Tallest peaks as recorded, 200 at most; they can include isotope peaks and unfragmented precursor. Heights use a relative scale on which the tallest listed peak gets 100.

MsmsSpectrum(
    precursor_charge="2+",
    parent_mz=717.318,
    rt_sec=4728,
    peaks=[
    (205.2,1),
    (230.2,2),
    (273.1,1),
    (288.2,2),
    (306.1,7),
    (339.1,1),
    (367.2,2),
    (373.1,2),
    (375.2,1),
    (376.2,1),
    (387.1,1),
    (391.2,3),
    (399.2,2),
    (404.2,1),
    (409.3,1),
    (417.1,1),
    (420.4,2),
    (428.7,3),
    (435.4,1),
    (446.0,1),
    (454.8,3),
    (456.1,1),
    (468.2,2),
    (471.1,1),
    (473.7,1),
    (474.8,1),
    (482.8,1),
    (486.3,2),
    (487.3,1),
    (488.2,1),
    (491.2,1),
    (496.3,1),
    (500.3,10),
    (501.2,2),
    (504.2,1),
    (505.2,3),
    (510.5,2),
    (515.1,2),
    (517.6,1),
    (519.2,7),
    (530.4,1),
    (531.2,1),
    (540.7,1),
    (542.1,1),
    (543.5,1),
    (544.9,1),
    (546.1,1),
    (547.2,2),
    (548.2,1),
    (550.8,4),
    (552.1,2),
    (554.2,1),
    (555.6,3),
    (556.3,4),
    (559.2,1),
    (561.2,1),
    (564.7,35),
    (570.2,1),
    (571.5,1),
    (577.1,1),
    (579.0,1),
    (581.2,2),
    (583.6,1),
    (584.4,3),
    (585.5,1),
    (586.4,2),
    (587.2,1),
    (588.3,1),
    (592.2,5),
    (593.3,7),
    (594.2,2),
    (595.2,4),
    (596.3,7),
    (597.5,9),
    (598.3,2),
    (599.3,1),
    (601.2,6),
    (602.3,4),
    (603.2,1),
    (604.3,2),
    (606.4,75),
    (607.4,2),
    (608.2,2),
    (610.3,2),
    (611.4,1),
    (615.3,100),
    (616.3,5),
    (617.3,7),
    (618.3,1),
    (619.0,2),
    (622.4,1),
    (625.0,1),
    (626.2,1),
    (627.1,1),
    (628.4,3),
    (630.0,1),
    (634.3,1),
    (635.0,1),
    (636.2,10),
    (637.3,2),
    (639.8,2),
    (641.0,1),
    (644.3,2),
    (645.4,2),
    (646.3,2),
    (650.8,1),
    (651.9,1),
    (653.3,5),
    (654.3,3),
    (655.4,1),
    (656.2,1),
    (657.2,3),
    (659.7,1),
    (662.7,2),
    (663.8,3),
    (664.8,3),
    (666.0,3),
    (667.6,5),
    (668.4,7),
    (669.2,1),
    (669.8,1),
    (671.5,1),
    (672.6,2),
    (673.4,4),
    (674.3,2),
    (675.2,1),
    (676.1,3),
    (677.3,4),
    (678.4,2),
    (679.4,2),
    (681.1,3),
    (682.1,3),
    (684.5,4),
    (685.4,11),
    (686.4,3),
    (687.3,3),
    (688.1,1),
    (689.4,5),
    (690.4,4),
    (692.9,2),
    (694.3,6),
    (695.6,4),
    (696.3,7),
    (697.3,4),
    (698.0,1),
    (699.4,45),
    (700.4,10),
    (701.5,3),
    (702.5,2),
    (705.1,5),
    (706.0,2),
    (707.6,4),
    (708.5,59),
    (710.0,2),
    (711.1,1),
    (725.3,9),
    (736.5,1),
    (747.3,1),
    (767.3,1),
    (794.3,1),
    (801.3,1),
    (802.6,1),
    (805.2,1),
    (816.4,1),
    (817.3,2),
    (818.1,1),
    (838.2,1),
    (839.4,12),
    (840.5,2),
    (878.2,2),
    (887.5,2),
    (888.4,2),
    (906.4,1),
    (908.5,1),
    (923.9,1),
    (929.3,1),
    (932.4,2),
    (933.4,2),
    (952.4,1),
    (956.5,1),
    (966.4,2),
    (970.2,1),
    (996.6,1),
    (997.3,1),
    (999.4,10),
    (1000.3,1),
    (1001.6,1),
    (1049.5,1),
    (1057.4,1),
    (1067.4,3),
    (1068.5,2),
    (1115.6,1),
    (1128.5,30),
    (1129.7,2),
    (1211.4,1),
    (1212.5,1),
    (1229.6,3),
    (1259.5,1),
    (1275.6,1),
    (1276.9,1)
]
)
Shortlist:
1. [TMT6plex]-HTQENC[Carbamidomethyl]ETW (0.99)
Modifications: a TMT 6/10/11-plex tag on the N-terminus and carbamidomethylation on C6
Elemental formula: C57[13C]4H89N16[15N]O21S
Protein match: T-complex protein 1 subunit gamma (Cct3, Q6P502)
Residues: 470-478
Taxon: Rattus norvegicus
Cleavage: one end was not made by the enzyme
Order taken from the database: T2-Q3
Peak labels:
306.1  y2
367.2  b1
500.3  b6 2+
564.7  b7 2+
595.2  y4
596.3  b3
606.4  b8-H2O 2+
615.3  b8 2+
708.5  prec-H2O 2+
725.3  b4
839.4  b5
840.5  b5 M+1
999.4  b6
1000.3  b6 M+1
1067.4  y8
1068.5  y8 M+1
1128.5  b7
1129.7  b7 M+1
1229.6  b8

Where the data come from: The sample analysed here came from Rattus norvegicus. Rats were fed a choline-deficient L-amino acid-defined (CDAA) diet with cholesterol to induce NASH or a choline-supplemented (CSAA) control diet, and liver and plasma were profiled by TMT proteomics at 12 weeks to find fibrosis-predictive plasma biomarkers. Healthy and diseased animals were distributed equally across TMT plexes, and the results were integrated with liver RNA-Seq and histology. Sample details: strain: Han Wistar (RjHan:WI); time: 12 weeks on diet; diet: CDAA and CSAA animals mixed in one TMT plex. Digestion of the proteins employed trypsin. Recorded with CID fragmentation (instrument: Orbitrap Fusion Lumos). The fragment scans are low resolution (about ±0.5 m/z).